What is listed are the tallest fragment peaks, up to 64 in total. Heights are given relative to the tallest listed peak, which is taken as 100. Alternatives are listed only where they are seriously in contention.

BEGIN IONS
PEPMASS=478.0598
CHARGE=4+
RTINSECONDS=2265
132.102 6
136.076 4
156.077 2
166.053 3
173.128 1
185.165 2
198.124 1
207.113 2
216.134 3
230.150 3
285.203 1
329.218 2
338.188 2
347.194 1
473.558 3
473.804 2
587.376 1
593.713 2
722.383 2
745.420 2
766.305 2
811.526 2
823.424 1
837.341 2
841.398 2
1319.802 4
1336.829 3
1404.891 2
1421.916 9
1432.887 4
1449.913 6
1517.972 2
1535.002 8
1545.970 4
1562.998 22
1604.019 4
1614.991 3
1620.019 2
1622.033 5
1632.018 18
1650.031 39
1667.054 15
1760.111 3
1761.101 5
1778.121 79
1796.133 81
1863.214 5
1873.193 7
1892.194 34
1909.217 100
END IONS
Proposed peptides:
#1 KRKRIEAIRGQILSKL [0.90]
Modified residues: none; Molecular formula: C84H157N29O21; Calculated monoisotopic mass: 1908.2109 Da; Precursor error: -0.4 ppm; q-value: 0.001; Protein: Transforming growth factor beta-1 proprotein (TGFB1, P01137); Position in protein: 42-57; Precursor neutral mass: 1908.210 Da; Order not fixed by the main ion series: K1-R2, K3-E6, A7-Q11
What each peak is: 132.102: y1; 285.203: b2; 811.526: b6; 1336.829: b11; 1449.913: b12; 1562.998: b13; 1650.031: b14; 1778.121: b15; 329.218: y3-H2O; 1319.802: b11-NH3; 1432.887: b12-NH3; 1545.970: b13-NH3; 1632.018: b14-H2O; 1760.111: b15-H2O; 1761.101: b15-NH3; 1421.916: a12; 1535.002: a13; 1622.033: a14; 473.558: prec-H2O⁴⁺; 473.804: prec-NH3⁴⁺; 1909.217: prec

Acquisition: The study covers Homo sapiens and Human immunodeficiency virus 1. The study examines how HLA-C*12:02-restricted CD8+ T cells select an HIV-1 Pol escape mutant (PolV472A) and how KIR2DL2+ NK cells recognise cells infected with it. HLA class I immunopeptidomes were profiled from CD4.221-C*12:02 cells infected with wild-type NL4-3 or the PolV472A mutant virus, each sample split into odd and even HPLC fraction pools. The sample: strain: CD4.221-C*12:02; material: B lymphoblastoid cells; treatment: HIV-1 NL4-3 PolV472A infection; genotype: virus Pol V472A mutant; time: 3 days post infection; extract: HLA class I peptides (W6/32 immunoprecipitation); fraction: even fraction pool. No protease was added before measurement. Spectra were acquired on Q Exactive HF.